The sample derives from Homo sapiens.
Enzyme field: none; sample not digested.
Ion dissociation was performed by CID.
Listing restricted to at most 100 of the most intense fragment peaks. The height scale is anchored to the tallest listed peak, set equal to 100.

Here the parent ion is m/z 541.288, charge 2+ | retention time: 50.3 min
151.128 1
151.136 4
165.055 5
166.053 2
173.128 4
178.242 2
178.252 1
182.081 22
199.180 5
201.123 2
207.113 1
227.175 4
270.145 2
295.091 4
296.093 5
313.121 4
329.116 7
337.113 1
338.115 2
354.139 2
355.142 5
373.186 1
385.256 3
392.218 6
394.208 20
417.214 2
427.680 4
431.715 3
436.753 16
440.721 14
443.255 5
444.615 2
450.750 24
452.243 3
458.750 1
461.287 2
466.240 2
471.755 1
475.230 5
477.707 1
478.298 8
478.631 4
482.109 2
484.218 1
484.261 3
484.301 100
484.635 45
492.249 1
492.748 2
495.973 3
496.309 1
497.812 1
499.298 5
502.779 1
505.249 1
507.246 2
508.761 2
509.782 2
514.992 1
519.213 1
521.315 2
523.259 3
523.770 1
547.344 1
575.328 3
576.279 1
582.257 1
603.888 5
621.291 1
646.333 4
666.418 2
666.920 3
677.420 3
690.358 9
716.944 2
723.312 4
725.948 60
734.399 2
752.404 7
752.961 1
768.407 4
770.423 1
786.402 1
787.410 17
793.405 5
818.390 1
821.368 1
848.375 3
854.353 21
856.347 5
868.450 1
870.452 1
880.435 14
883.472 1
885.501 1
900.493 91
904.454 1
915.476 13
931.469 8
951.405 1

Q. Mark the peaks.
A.
  182.081 y1
  392.218 y3
  394.208 b7++
  450.750 b8++
  461.287 b4
  507.246 y4
  575.328 b5
  621.291 y5
  690.358 b6
  787.410 b7
  883.472 b8-NH3
  900.493 b8

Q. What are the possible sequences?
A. HPILNDPIY, 99%

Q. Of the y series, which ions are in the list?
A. y1, y3, y4 and y5.

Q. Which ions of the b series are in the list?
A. b4, b5, b6, b7 and b8.

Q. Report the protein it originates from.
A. Pseudouridylate synthase RPUSD2 (RPUSD2, Q8IZ73), residues 381 to 389.